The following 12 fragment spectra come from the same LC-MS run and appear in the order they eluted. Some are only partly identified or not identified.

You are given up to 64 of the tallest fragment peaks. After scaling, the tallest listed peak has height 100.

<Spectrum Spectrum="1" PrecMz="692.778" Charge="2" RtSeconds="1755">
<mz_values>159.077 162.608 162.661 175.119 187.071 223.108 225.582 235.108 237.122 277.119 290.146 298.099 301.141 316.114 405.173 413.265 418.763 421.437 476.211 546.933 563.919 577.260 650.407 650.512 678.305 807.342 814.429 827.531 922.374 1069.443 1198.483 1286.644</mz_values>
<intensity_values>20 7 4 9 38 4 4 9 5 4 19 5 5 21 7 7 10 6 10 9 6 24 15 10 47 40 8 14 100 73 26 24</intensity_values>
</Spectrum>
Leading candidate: GEEFDETTADDR
Posterior probability: 99%
Intensity explained: 74%; Order taken from the database: G1-E2
Peak identities: 175.12 = y1, 290.15 = y2, 405.17 = y3, 476.21 = y4, 577.26 = y5, 678.31 = y6, 807.34 = y7, 922.37 = y8, 1069.44 = y9, 1198.48 = y10, 187.07 = b2, 316.11 = b3, 159.08 = a2, 277.12 = internal EF

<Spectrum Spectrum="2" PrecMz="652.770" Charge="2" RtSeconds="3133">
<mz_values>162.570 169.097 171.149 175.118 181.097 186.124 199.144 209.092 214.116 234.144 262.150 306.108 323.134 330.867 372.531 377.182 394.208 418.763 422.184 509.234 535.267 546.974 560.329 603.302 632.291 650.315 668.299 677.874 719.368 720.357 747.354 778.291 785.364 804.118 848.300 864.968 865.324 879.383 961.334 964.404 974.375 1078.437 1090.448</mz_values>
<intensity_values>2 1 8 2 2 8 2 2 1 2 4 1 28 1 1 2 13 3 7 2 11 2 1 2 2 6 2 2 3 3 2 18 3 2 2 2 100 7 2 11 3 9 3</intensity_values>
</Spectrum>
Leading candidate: EPNVSY(+79.97)IC(+57.02)SR
Posterior probability: 99%
Intensity explained: 71%; Order taken from the database: E1-P2
Peak identities: 175.12 = y1, 262.15 = y2, 422.18 = y3, 535.27 = y4, 778.29 = y5, 865.32 = y6, 964.40 = y7, 1078.44 = y8, 848.30 = y6-NH3, 209.09 = b2-H2O, 323.13 = b3-H2O, 509.23 = b5-H2O, 186.12 = internal NV-CO, 214.12 = internal NV

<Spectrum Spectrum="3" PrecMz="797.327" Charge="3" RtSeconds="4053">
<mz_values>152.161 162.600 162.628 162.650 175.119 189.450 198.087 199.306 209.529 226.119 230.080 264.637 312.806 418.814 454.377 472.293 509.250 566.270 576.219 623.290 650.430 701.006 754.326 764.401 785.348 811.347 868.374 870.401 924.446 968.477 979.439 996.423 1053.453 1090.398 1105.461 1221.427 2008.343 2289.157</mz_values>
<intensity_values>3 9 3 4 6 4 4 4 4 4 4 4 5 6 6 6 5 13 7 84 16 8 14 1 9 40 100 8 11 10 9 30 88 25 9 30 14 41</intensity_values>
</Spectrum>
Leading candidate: GGGGGPSS(+79.97)PAGGGGGM(+15.99)VGGAGGMGGGYGGR at M+1
Posterior probability: 65%
Other contenders: GGGGGPS(+79.97)SPAGGGGGM(+15.99)VGGAGGMGGGYGGR at M+1 (25%)
The doubt is over which residue is modified.
From protein: Liprin-alpha-3-like (LOC113047025, A0A6P6JVZ0)
Peak identities (first sequence): 175.12 = y1, 509.25 = y5, 566.27 = y6, 623.29 = y7, 754.33 = y8, 811.35 = y9, 868.37 = y10, 996.42 = y12, 1053.45 = y13, 1090.40 = b15, 226.12 = internal PAG

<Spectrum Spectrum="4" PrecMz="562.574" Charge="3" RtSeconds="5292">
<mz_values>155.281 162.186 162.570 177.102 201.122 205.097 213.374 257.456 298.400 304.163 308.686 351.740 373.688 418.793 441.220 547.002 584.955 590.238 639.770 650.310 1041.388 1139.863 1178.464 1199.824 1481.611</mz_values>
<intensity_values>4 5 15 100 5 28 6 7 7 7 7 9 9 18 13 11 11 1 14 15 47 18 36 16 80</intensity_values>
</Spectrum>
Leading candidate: unknown

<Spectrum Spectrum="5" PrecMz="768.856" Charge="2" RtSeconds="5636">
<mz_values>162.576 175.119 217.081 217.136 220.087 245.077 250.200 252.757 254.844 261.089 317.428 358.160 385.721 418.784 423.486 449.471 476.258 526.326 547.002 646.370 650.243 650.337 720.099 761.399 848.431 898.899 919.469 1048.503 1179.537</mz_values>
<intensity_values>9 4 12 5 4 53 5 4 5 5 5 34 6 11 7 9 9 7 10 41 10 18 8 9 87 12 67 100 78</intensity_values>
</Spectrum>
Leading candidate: DEIMEASDGIMVAR
Posterior probability: 99%
Intensity explained: 79%; Order taken from the database: D1-E2, G9-I10, M11-A13
Peak identities: 175.12 = y1, 476.26 = y4, 646.37 = y6, 761.40 = y7, 848.43 = y8, 919.47 = y9, 1048.50 = y10, 1179.54 = y11, 245.08 = b2, 358.16 = b3, 217.08 = a2, 261.09 = internal ME

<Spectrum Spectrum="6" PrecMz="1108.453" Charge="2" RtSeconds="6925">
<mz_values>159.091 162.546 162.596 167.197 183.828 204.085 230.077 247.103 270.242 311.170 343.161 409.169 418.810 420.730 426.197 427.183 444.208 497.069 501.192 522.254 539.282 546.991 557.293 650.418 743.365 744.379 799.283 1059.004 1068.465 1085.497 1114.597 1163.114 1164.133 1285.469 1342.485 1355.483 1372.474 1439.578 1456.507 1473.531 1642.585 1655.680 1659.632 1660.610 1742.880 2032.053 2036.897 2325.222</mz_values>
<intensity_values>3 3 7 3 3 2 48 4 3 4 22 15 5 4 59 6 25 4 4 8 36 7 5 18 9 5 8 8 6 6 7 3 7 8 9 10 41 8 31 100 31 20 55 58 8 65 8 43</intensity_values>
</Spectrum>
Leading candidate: DNLTLWTSDQQDSEAGDANN with a sodium ion in place of a proton (+21.982 Da) (unlocalised)
Posterior probability: 90%
Peak identities: 247.10 = y2, 1372.47 = y13, 1473.53 = y14, 230.08 = b2, 343.16 = b3, 444.21 = b4, 557.29 = b5, 743.37 = b6, 1068.47 = b9, 1655.68 = b14, 1456.51 = y14-NH3, 1642.59 = y15-NH3, 426.20 = b4-H2O, 427.18 = b4-NH3, 539.28 = b5-H2O, 159.09 = Imm-W

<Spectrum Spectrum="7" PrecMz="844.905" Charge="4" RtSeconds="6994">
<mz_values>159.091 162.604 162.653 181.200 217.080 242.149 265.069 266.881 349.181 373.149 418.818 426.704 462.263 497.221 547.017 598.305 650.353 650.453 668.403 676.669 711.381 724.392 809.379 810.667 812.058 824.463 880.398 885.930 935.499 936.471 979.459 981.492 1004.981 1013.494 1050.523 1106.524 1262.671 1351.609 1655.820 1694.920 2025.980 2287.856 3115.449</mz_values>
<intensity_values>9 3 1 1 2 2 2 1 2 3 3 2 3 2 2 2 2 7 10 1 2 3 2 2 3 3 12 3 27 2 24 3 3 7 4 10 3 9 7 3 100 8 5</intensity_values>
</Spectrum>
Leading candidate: VDC(+57.02)HTGPIVWGEPGTN(+0.98)GQHAFYQLIHQGTR
Posterior probability: 85%
Intensity explained: 75%; From protein: Glucose-6-phosphate isomerase (LOC113067210, A0A6P6MG14); Order taken from the database: V1-I8, G11-E12, P13-G14, G17-A20, F21-Q23, H26-R30
Peak identities: 598.31 = y5, 711.38 = y6, 824.46 = y7, 1262.67 = y10, 1655.82 = y14, 885.93 = y15++, 936.47 = y16++, 2025.98 = y18, 1013.49 = y18++, 1106.52 = y20++, 880.40 = b8, 979.46 = b9, 1351.61 = b12, 935.50 = y8-NH3, 1004.98 = y18-NH3++, 217.08 = internal TN(+0.98), 242.15 = internal QL, 373.15 = internal WGE, 159.09 = Imm-W

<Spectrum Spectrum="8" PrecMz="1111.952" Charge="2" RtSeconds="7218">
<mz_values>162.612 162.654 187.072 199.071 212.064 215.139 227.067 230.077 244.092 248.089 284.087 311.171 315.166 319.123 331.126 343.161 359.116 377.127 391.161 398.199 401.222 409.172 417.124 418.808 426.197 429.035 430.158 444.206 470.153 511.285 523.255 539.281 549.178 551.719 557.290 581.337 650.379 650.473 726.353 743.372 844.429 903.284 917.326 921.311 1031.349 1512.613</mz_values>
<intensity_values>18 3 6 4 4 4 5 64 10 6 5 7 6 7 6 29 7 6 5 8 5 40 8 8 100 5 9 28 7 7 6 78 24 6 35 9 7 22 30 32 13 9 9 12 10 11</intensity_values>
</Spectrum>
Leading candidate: DNLTLWTSDNAADEGEGGDGGE
Posterior probability: 90%
Intensity explained: 65%; Order taken from the database: D1-N2, S8-A12, D13-G18, D19-E22
Peak identities: 377.13 = y4, 921.31 = y10, 230.08 = b2, 343.16 = b3, 444.21 = b4, 557.29 = b5, 743.37 = b6, 844.43 = b7, 187.07 = y2-H2O, 244.09 = y3-H2O, 359.12 = y4-H2O, 903.28 = y10-H2O, 212.06 = b2-H2O, 426.20 = b4-H2O, 539.28 = b5-H2O, 726.35 = b6-NH3, 315.17 = a3, 215.14 = internal LT, 401.22 = internal TLW

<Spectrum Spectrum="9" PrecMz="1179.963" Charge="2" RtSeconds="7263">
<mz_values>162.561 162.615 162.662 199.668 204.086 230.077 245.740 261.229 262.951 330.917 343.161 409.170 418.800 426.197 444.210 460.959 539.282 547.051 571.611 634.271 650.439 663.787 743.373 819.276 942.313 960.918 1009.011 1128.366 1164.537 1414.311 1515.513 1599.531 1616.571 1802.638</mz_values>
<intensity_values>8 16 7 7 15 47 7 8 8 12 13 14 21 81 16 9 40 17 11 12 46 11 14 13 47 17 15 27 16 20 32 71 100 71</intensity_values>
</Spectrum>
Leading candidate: DNLTLWTSDNAADEGEGGDGGEN with a sodium ion in place of a proton (+21.982 Da); the site is not settled
Posterior probability: 40%
Peak identities: 942.31 = y10, 1128.37 = y12, 1515.51 = y16, 1616.57 = y17, 1802.64 = y18, 230.08 = b2, 343.16 = b3, 444.21 = b4, 743.37 = b6, 1599.53 = y17-NH3, 426.20 = b4-H2O, 539.28 = b5-H2O

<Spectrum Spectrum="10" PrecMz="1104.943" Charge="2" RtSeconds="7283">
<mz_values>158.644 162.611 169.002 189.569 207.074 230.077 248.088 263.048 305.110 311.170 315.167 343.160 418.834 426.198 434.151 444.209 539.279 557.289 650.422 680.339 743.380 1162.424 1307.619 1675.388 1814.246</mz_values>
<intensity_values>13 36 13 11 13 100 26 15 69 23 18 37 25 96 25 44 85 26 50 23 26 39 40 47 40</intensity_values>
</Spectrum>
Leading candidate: DNLTLWTSDQQDDEGGEGN(+0.98)N
Posterior probability: 60%
Other contenders: DNLTLWTSDQQDDEGGEGNN(+0.98) (30%)
The doubt is over which residue is modified.
Peak identities (first sequence): 248.09 = y2, 305.11 = y3, 434.15 = y4, 230.08 = b2, 343.16 = b3, 444.21 = b4, 557.29 = b5, 426.20 = b4-H2O, 539.28 = b5-H2O, 315.17 = a3

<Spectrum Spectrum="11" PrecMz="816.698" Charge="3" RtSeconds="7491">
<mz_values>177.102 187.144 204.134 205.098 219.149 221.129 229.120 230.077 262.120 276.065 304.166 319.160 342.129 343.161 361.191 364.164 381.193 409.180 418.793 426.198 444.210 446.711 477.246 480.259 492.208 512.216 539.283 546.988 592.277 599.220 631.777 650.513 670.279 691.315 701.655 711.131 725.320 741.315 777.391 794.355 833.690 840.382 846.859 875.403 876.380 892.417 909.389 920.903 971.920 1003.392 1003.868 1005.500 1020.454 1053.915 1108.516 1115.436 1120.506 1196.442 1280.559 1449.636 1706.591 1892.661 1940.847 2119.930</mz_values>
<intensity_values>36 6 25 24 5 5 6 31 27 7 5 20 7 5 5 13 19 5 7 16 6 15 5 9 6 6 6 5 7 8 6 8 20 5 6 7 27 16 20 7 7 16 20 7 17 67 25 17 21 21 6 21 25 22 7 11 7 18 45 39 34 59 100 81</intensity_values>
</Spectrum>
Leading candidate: GFGFVTFENPEDAKDAMAAMN(+0.98)GK
Posterior probability: 98%
Intensity explained: 38%; Order taken from the database: G1-F2, T6-F7, E8-N9, P10-D12, A13-K14, A16-M17, A18-M20, G22-K23
Peak identities: 204.13 = y2, 319.16 = y3, 592.28 = y6, 794.36 = y8, 909.39 = y9, 1108.52 = y11, 1449.64 = y14, 725.32 = y14++, 846.86 = y16++, 1940.85 = y18, 1020.45 = y19++, 205.10 = b2, 262.12 = b3, 409.18 = b4, 177.10 = a2, 381.19 = a4, 304.17 = internal GFV, 342.13 = internal PED, 444.21 = internal EDAK, 492.21 = internal TFEN

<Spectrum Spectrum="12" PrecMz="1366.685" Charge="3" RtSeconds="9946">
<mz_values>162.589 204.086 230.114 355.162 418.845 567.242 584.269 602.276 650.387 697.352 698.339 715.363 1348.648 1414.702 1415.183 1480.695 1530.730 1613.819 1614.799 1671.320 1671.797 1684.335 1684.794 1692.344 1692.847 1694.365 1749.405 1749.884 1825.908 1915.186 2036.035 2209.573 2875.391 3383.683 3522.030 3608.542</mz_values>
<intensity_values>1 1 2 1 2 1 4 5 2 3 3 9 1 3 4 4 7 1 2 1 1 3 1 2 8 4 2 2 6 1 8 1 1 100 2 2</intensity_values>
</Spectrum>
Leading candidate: N(+0.98)GSITQIPILTMPNDDITHPIPDLTGYITEGQVYVDR
Posterior probability: 55%
Peak identities: 1613.82 = y14, 1825.91 = y16, 2036.04 = y18, 1414.70 = y25++, 1530.73 = y27++, 3383.68 = y30, 1692.34 = y30++, 602.28 = b6, 715.36 = b7, 355.16 = b4-H2O, 584.27 = b6-H2O, 697.35 = b7-H2O, 698.34 = b7-NH3, 230.11 = internal TQ, 1692.85 = y30++ iso1

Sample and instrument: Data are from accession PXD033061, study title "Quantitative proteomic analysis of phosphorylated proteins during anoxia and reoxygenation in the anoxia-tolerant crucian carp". The sample derives from Carassius carassius. Proteolysis was carried out with trypsin. Source instrument: Q Exactive.